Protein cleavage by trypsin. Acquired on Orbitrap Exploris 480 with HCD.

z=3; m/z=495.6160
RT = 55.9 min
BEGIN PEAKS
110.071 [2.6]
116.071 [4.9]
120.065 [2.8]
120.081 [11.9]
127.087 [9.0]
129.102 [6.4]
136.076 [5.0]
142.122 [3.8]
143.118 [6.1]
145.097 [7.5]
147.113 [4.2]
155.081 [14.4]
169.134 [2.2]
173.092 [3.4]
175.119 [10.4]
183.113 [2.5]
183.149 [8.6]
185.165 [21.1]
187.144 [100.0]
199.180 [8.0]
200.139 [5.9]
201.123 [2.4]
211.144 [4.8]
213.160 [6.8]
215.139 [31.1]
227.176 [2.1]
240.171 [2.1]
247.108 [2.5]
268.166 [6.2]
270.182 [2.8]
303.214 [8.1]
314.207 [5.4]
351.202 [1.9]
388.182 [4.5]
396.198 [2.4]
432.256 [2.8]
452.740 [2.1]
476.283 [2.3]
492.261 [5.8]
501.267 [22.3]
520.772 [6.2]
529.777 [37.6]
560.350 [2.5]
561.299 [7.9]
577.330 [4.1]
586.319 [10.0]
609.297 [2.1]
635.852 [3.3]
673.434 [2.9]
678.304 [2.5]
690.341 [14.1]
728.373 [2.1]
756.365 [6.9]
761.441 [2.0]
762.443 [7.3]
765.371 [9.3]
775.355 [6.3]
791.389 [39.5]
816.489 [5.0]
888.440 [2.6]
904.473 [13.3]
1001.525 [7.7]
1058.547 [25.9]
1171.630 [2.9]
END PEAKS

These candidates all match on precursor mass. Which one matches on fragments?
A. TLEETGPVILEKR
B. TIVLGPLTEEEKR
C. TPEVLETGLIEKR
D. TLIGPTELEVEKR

B

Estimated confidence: secure, 99%
Matched peaks:
175.119: y1
303.214: y2
432.256: y3
561.299: y4
690.341: y5
791.389: y6
396.198: y6^2+
904.473: y7
452.740: y7^2+
1001.525: y8
501.267: y8^2+
1058.547: y9
529.777: y9^2+
1171.630: y10
586.319: y10^2+
635.852: y11^2+
215.139: b2
314.207: b3
492.261: y8-H2O^2+
520.772: y9-H2O^2+
187.144: a2
127.087: int GP-CO
155.081: int GP
183.149: int PL-CO
185.165: int IV-CO
211.144: int PL
213.160: int IV
268.166: int LGP
270.182: int VLG